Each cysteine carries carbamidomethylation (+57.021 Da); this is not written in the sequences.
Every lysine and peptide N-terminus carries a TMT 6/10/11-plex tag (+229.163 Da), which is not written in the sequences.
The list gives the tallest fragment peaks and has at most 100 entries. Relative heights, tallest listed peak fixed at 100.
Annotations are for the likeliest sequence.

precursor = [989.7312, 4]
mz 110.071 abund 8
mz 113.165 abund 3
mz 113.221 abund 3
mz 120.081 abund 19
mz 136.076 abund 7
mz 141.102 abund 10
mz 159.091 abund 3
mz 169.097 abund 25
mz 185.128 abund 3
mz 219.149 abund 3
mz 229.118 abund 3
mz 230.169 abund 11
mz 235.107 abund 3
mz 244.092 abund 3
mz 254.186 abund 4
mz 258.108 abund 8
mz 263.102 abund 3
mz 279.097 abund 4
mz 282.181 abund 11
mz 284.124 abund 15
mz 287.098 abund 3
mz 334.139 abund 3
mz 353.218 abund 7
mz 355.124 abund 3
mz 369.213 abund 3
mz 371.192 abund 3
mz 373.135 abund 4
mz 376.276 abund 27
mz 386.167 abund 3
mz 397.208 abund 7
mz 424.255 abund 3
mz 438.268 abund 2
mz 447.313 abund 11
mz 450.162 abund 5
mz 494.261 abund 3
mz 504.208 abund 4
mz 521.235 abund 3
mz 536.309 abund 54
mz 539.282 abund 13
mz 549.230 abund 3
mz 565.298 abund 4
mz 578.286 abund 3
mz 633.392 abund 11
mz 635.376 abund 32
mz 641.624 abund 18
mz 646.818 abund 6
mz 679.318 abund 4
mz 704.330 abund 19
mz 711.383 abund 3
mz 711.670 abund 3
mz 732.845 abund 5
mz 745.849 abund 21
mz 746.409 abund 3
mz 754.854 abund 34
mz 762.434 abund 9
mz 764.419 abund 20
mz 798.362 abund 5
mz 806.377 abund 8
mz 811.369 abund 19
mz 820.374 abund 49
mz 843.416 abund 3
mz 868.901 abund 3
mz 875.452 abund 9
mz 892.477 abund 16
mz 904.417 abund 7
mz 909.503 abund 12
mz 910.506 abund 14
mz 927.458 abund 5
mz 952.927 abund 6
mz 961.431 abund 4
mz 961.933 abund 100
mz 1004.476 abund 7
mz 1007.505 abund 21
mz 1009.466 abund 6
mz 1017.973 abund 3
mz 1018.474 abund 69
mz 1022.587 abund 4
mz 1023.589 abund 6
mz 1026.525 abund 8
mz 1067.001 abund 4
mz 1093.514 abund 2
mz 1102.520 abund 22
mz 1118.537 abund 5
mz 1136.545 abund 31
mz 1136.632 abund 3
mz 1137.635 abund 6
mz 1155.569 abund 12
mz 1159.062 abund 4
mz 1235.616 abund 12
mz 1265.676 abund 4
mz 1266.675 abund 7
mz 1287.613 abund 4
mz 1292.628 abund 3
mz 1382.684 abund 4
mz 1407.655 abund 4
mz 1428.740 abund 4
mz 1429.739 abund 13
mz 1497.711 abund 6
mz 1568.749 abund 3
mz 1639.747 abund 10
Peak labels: y1 +K (376.276); y2 +C (536.309); y3 +V (635.376); y4 +E (764.419); y5 +Q (892.477); y6 +D (1007.505); y7 +E (1136.545); y8 +V (1235.616); y9 +F (1382.684); y10 +D (1497.711); y11 +A (1568.749); b2 +AH (438.268); b4 +CL (711.383); b6 +SE (927.458); b7 +V (1026.525); b8 +E (1155.569); b8(2+) (578.286); b9 +H (1292.628); b9(2+) (646.818); b10 +D (1407.655); b10(2+) (704.330); b11(2+) +T (754.854); b12 +M (1639.747); b12(2+) (820.374); b13(2+) +P (868.901); b14(2+) +A (904.417); b15(2+) +D (961.933); b15(3+) (641.624); b16(2+) +L (1018.474); b16(3+) (679.318); b17(2+) +P (1067.001); b17(3+) (711.670); b18(2+) +A (1102.520); b19(2+) +I (1159.062); b22(2+) +AAD (1287.613); y4-18 (746.409); y5-17 (875.452); y7-18 (1118.537); b11-18(2+) (745.849); b12-18(2+) (811.369); b15-18(2+) (952.927); b16-18(2+) (1009.466); b18-18(2+) (1093.514); int(PA-28) (141.102); int(PA) (169.097); int(AI) (185.128); int(EV) (229.118); int(DF-28) (235.107); int(DQ) (244.092); int(QE) (258.108); int(DF) (263.102); int(LPA) (282.181); int(PAD) (284.124); int(ADF) (334.139); int(PAIA) (353.218); int(EDQ-18) (355.124); int(IAAD) (371.192); int(EDQ) (373.135); int(PADL) (397.208); int(PAIAA) (424.255); int(PADLP) (494.261); int(PAIAAD) (539.282); int(PADLPA) (565.298); immonium H (110.071); immonium F (120.081); intact tag (230.169)
Proposed peptide: AHCLSEVEHDTMPADLPAIAADFVEDQEVCK
ID confidence: 0.99
Close rivals: none
Modifications: only the fixed ones; Calculated mass: 3954.8844 Da; Mass error: +2.9 ppm; Explained intensity: 82%; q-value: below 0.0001; Protein match: Albumin (Alb, P07724); Measured neutral mass: 3954.896 Da; Order taken from the database: A1-H2, C3-L4, S5-E6

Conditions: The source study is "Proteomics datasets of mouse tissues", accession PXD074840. The sample was prepared from Mus musculus. Sample details: strain: C57BL/6N; sex: male and female mixed in TMT set. Proteins were cut into peptides with trypsin. Recorded with HCD fragmentation (instrument: Orbitrap Exploris 240).